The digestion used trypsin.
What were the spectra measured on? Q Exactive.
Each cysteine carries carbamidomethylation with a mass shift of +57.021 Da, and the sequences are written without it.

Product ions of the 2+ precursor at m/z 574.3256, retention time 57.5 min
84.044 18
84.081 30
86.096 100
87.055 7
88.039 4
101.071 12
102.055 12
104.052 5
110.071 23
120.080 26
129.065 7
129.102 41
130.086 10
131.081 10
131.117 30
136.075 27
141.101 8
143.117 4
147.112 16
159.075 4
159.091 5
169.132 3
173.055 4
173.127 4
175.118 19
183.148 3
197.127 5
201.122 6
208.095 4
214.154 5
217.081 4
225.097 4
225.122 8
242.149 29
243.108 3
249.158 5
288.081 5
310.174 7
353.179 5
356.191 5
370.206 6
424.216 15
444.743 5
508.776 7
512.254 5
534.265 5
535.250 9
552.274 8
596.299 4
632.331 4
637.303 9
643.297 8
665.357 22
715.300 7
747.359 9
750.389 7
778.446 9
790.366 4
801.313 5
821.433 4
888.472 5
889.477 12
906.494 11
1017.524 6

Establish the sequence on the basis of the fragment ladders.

Precursor neutral mass is 1146.637 Da (m/z 574.3256, charge state 2+).

From the C-terminus, the y series, with water plus one proton (19.018) as its origin:
y1 147.112: +128.094 = K
y2 310.174: +163.062 = Y
y3 424.216: +114.042 = N
y4 552.274: +128.058 = Q
y5 665.357: +113.083 = L/I
y6 778.446: +113.089 = L/I
y7 906.494: +128.048 = Q
The last y ion falls 241.15 short of MH+, which corresponds to a gap consistent with L/I + Q

Stepping through the b ions from the N-terminus, beginning from a proton (1.007):
b2 242.149: +241.142 = a gap consistent with L/I + Q
b3 370.206: +128.057 = Q

From these steps alone: [241.142]QLLQNYK. L = Leu or Ile.

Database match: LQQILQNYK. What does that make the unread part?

Gap 241.142 -> LQ (241.143)
The peptide's calculated mass is 1146.640 Da.

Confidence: 0.99
Ions assigned:
84.044,Imm-Q-NH3
84.081,Imm-K-NH3
86.096,Imm-L/I
87.055,Imm-N
101.071,Imm-Q
129.102,y1-H2O
130.086,y1-NH3
136.075,Imm-Y
147.112,y1
214.154,a2
225.122,b2-NH3
242.149,b2
243.108,internal QN
310.174,y2
353.179,b3-NH3
356.191,internal LQN
370.206,b3
424.216,y3
534.265,y4-H2O
535.250,y4-NH3
552.274,y4
665.357,y5
778.446,y6
889.477,y7-NH3
906.494,y7
1017.524,y8-NH3